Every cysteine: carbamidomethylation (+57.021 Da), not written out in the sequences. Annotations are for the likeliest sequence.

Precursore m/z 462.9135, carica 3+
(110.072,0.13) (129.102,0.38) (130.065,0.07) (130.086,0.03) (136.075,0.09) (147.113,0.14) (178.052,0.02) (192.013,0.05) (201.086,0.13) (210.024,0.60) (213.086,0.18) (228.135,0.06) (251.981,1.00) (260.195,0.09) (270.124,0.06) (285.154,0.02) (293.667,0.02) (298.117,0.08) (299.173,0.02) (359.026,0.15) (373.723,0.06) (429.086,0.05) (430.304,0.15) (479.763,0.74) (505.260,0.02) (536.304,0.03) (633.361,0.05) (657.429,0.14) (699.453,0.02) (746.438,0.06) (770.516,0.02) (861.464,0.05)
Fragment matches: {"147.113": "y1 +K", "505.260": "y5", "633.361": "y6 +K", "746.438": "y7 +I", "373.723": "y7++", "861.464": "y8 +D", "479.763": "y9++ +P", "536.304": "y10++ +L", "129.102": "y1-H2O", "130.086": "y1-NH3", "298.117": "b2-H2O"}
Proposed sequence: EWLPDIKEAASK 99%
Molecular formula: C63H99N15O20 | Calculated mass: 1385.7191 Da | Precursor mass error: -0.3 ppm | Bonds covered: 7 of 11 | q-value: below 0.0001 | From protein: methylmalonate-semialdehyde dehydrogenase (CoA acylating) (mmsA-II, Q88E01) | Position in protein: 306-317 | Protein's organism: Pseudomonas putida | Stretches of unproven order: E1-W2, E8-S11

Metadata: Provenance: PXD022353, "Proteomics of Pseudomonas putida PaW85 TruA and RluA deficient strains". Sample source (organism): Pseudomonas putida KT2440. Sample conditions: strain: PaW85 (KT2440 isogenic); material: whole cells; genotype: rluA deletion; medium: M9 glucose + casamino acids; time: mid-log phase. For digestion, trypsin was used. For these measurements the instrument was LTQ Orbitrap XL.